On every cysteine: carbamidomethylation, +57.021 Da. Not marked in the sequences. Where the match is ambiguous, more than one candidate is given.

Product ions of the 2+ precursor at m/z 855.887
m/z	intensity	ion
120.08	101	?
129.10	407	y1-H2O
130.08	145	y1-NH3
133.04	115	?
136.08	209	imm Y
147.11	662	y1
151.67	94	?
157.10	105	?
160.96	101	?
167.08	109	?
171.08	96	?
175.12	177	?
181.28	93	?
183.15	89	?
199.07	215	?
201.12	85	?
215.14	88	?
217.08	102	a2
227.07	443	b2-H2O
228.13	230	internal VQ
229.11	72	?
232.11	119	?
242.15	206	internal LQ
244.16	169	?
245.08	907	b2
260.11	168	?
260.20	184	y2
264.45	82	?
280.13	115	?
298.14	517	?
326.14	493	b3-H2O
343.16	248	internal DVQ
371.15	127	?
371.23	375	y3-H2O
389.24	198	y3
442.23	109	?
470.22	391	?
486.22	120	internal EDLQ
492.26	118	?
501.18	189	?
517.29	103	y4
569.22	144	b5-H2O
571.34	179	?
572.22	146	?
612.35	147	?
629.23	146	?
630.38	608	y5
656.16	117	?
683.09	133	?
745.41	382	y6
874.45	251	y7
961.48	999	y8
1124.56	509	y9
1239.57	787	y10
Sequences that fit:
#1 EDVQDYSEDLQEIK - very high, 99%
Modifications: none
Chemical formula: C72H111N17O31
Matched intensity: 66%
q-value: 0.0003

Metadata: Species of origin: Homo sapiens. The peptides come from proteins digested with trypsin. The data come from Q Exactive.